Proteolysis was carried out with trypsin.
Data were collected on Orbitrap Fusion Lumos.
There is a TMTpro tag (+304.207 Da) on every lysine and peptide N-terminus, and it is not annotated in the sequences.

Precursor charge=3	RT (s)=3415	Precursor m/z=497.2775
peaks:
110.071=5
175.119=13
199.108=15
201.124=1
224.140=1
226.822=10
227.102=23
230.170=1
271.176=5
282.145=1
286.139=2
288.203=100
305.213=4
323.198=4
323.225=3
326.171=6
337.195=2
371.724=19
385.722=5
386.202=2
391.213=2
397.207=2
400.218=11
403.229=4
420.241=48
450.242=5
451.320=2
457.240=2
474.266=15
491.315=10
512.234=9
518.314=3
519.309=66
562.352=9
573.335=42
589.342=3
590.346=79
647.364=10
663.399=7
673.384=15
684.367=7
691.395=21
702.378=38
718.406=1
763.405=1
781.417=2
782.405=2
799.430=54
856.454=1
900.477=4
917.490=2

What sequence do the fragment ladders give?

The precursor at m/z 497.2775, charge 3+, has a neutral mass of 1488.811 Da.

y-ion ladder, read starting at the C-terminus, from H2O plus a proton (19.018):
y1 175.119: +156.101 = R
y2 288.203: +113.084 = L/I
y3 403.229: +115.026 = D
y4 474.266: +71.037 = A
y5 573.335: +99.069 = V
y6 702.378: +129.043 = E
y7 799.430: +97.052 = P
y8 900.477: +101.047 = T
Subtracting the last y ion from MH+: 589.34 = a gap, perhaps E + R, or V + W, after taking off the terminal +304.21

With a proton (1.007) as the starting point, the b ladder from the N-terminus reads:
b1 420.241: +419.234 = D with the terminal +304.21
b2 519.309: +99.068 = V
b3 590.346: +71.037 = A
b4 691.395: +101.049 = T
b6 917.490: +226.095 = a gap, perhaps E + P

Record: peptide DVATPEVADIR, matched; mass 1488.811 Da, calculated. The mass differences alone cannot distinguish L from I.

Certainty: 99%
Fragment ions:
175.12 → y1+
199.11 → TP internal
227.10 → PE internal
271.18 → y2-NH3+
286.14 → VAD internal
288.20 → y2+
305.21 → cleaved tag
326.17 → PEV internal
386.20 → y3-NH3+
391.21 → y7-H2O++
397.21 → PEVA internal
400.22 → y7++
403.23 → y3+
420.24 → b1+
457.24 → y4-NH3+
474.27 → y4+
491.32 → a2+
512.23 → PEVAD internal
519.31 → b2+
562.35 → a3+
573.34 → y5+
590.35 → b3+
663.40 → a4+
673.38 → b4-H2O+
684.37 → y6-H2O+
691.40 → b4+
702.38 → y6+
781.42 → y7-H2O+
782.41 → y7-NH3+
799.43 → y7+
900.48 → y8+
917.49 → b6+